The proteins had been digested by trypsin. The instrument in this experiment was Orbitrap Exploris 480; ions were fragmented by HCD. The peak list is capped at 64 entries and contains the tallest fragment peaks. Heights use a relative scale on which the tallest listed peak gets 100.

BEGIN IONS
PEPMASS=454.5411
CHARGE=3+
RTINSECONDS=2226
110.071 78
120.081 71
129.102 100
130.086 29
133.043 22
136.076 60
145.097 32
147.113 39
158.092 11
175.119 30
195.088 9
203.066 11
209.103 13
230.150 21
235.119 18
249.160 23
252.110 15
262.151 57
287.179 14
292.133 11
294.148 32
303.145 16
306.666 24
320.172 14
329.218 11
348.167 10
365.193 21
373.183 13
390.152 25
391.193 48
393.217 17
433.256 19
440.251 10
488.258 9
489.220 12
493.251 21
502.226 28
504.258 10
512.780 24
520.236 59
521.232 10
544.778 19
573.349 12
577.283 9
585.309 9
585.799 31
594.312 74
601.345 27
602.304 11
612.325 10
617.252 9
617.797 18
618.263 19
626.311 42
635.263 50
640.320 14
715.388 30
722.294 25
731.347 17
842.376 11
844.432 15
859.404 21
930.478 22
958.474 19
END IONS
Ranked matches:
  LNHAGFSDEESR (secure)
Elemental formula: C56H84N18O22
Calculated monoisotopic mass: 1360.6008 Da
Error: +0.5 ppm
Intensity explained: 36%
Backbone bonds with an ion: 8 of 11
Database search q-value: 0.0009
Precursor neutral mass: 1360.601 Da
Order not fixed by the main ion series: L1-H3, A4-G5
Peak labels: 175.119 [y_1]; 262.151 [y_2]; 391.193 [y_3]; 520.236 [y_4]; 635.263 [y_5]; 722.294 [y_6]; 365.193 [b_3]; 493.251 [b_5]; 640.320 [b_6]; 842.376 [b_8]; 158.092 [y_1-NH3]; 373.183 [y_3-H2O]; 502.226 [y_4-H2O]; 252.110 [y_4-NH3(2+)]; 617.252 [y_5-H2O]; 348.167 [b_3-NH3]; 612.325 [a_6]; 110.071 [H immonium]; 120.081 [F immonium]